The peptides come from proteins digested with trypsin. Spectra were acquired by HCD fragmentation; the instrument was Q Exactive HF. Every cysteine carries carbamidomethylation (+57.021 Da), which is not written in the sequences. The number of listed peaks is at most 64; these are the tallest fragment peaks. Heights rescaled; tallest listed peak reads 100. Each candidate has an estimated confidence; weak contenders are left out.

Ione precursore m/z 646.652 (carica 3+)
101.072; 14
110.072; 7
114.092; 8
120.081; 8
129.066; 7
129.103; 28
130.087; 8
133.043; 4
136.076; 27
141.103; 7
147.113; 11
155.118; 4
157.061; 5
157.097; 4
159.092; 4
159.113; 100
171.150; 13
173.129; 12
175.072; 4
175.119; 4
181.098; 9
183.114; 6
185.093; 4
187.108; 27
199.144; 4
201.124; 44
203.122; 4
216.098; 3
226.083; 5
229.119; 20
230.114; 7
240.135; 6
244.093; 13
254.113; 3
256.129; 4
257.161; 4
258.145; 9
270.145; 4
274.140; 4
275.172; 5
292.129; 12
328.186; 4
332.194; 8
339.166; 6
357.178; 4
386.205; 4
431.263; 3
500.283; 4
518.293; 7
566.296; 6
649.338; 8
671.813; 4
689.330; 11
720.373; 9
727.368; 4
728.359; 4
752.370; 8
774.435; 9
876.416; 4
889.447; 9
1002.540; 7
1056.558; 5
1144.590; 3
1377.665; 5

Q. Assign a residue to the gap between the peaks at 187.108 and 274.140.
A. Taking the difference yields 87.032, in agreement with serine (S), residue mass 87.032.

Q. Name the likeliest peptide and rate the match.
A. SVSSSISSSNLHWYQQK (prob. 0.99)

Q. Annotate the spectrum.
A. 147.113: y(1)+, 275.172: y(2)+, 566.296: y(4)+, 752.370: y(5)+, 889.447: y(6)+, 1377.665: y(11)+, 689.330: y(11)++, 876.416: y(15)++, 187.108: b(2)+, 274.140: b(3)+, 129.103: y(1)-H2O+, 130.087: y(1)-NH3+, 257.161: y(2)-H2O+, 258.145: y(2)-NH3+, 386.205: y(3)-NH3+, 256.129: b(3)-H2O+, 159.113: a(2)+, 157.061: int. SS-H2O, 173.129: int. SI-CO, 175.072: int. SS, 183.114: int. SI-H2O, 201.124: int. SI, 292.129: int. YQ, 101.072: immonium Q, 110.072: immonium H, 136.076: immonium Y, 159.092: immonium W

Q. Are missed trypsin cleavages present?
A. Missed cleavages: none.